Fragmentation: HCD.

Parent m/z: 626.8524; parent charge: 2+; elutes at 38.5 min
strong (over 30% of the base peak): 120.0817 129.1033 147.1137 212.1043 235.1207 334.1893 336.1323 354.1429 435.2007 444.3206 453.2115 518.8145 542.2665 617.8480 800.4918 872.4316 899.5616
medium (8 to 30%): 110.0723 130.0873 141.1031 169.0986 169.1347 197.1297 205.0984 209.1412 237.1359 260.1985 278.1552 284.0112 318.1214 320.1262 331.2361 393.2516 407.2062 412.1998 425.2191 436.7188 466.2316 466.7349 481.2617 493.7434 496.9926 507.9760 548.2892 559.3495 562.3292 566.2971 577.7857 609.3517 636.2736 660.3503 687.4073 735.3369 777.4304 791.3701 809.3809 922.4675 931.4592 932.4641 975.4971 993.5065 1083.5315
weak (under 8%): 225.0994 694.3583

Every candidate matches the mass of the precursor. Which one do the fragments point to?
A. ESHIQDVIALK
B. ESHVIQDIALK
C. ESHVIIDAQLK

Best fit: B
The counts of b and y ions that match are 11 for A, 17 for B and 11 for C.

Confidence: confident, 99%
Marked peaks: 110.07 -> Imm-H; 129.10 -> y1-H2O; 130.09 -> y1-NH3; 147.11 -> y1; 209.14 -> int(HV-CO); 225.10 -> int(SH); 237.14 -> int(HV); 260.20 -> y2; 331.24 -> y3; 336.13 -> b3-H2O; 354.14 -> b3; 425.22 -> a4; 435.20 -> b4-H2O; 444.32 -> y4; 453.21 -> b4; 518.81 -> y9++; 548.29 -> b5-H2O; 559.35 -> y5; 562.33 -> y10++; 566.30 -> b5; 617.85 -> precursor-H2O++; 687.41 -> y6; 694.36 -> b6; 791.37 -> b7-H2O; 800.49 -> y7; 809.38 -> b7; 899.56 -> y8; 922.47 -> b8; 975.50 -> b9-H2O; 993.51 -> b9